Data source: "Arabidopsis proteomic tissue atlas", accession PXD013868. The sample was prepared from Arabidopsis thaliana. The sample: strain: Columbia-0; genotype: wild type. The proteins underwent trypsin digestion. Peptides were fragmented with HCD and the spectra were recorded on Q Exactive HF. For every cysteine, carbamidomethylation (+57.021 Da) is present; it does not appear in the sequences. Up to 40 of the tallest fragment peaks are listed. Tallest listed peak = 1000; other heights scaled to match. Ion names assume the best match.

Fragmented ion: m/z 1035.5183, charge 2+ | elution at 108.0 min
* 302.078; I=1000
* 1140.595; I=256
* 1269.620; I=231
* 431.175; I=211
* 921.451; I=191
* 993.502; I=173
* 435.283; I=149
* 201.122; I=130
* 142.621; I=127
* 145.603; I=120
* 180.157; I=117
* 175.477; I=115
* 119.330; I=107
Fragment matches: 201.122 -> a2, 431.175 -> b4, 921.451 -> y15++, 993.502 -> y8, 1269.620 -> y10
Assignment: LDSDLEKEFAQEVFIMR
Confidence in the match: good, 90%
Could also be: none
Modified residues: none; Theoretical neutral mass: 2069.0139 Da; Matched intensity: 32%; Backbone bonds with an ion: 4 of 16; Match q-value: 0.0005